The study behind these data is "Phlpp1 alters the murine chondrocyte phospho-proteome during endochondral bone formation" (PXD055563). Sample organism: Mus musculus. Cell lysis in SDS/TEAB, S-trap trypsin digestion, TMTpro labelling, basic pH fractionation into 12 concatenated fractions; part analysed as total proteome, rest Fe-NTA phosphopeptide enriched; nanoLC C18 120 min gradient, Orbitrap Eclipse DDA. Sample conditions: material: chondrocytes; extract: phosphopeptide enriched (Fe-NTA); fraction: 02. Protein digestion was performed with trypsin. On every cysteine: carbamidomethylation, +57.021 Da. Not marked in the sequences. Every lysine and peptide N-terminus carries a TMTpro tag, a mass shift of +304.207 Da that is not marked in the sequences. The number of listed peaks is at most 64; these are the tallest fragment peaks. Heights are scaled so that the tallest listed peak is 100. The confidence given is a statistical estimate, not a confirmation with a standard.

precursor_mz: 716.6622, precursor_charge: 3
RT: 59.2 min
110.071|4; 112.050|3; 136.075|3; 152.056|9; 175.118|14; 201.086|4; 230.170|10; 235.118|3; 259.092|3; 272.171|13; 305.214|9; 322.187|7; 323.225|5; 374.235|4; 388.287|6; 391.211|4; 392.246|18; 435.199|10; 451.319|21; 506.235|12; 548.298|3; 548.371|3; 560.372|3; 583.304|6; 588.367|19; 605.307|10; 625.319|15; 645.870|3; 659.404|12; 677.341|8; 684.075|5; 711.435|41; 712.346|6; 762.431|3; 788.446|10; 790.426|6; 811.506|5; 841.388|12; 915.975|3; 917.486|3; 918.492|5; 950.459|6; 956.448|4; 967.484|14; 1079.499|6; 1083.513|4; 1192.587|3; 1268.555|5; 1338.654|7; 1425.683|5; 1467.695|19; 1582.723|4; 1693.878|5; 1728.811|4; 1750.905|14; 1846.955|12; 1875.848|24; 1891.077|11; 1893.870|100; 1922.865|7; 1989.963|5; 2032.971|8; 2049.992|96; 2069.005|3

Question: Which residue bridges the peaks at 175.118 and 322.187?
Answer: The spacing of 147.069 matches phenylalanine (F), whose residue mass is 147.068.

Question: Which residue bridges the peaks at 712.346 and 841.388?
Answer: The separation is 129.042, consistent with glutamate (E) at residue mass 129.043.

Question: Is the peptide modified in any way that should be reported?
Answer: Yes, modified as follows: phosphorylation on S12.

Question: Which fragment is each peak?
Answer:
175.118 y1
322.187 y2
583.304 b2
712.346 b3
841.388 b4
1083.513 b6
1425.683 b9
391.211 y3-H3PO4
625.319 y5-H3PO4
967.484 y8-H3PO4
605.307 y10-H3PO4++
1338.654 y11-H3PO4
1467.695 y12-H3PO4
1582.723 y13-H3PO4
1728.811 b12-H3PO4
110.071 H immonium
136.075 Y immonium
305.214 cleaved tag

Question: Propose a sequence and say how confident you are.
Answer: YDEELEGERPHS(+79.97)FR
Confidence: near certain, 99%

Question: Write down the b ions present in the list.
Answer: b2, b3, b4, b6 and b9.

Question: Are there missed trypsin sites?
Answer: There are none.

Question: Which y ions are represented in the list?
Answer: y1 and y2.

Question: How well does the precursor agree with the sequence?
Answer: m/z calculated: 716.6621. Resulting error: +0.1 ppm.